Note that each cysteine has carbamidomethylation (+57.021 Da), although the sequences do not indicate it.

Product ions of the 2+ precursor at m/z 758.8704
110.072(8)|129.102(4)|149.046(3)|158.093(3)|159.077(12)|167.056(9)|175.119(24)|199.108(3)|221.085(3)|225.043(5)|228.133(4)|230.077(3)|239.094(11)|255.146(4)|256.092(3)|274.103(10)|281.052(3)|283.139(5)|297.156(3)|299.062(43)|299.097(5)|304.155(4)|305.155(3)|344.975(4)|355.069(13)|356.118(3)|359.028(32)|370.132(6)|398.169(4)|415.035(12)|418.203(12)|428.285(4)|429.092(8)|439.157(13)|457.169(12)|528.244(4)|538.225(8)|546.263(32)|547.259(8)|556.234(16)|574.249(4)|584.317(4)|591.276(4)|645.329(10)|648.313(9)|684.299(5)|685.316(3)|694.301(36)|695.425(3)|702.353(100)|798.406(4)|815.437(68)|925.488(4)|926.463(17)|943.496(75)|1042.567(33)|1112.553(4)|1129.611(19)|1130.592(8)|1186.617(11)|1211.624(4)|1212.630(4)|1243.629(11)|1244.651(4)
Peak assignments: y(1) at 175.119, y(3) at 418.203, y(4) at 546.263, y(5) at 645.329, y(6) at 702.353, y(7) at 815.437, y(8) at 943.496, y(9) at 1042.567, y(11) at 1186.617, y(12) at 1243.629, b(2) at 159.077, b(3) at 274.103, b(7) at 574.249, y(1)-NH3 at 158.093, y(7)-NH3 at 798.406, y(8)-H2O at 925.488, y(8)-NH3 at 926.463, b(3)-H2O at 256.092, b(5)-H2O at 370.132, b(6)-H2O at 457.169, b(7)-H2O at 556.234, b(8)-H2O at 684.299, internal-VQ at 228.133, internal-GDG at 230.077
Matches: {"TGDGGSVQLGVQNER": "almost certain"}
Mods: none
Chemical formula: C60H101N21O25
Calculated mass: 1515.7277 Da
Precursor error: -1.0 ppm
Cleavages seen: 11 of 14
From protein: Alpha-methylacyl-CoA racemase (FRAAL3412, Q0RKA2)
Protein positions: 268-282
Protein's organism: Frankia alni
Observed mass: 1515.726 Da

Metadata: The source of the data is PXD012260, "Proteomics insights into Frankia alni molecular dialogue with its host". This sample is of Frankia alni ACN14a origin. Proteomic profiling of the nitrogen-fixing actinobacterium Frankia alni ACN14a to define proteins involved in its molecular dialogue with its actinorhizal plant host. The sample: strain: ACN14a. Proteolysis: trypsin. The spectra were recorded on Q Exactive.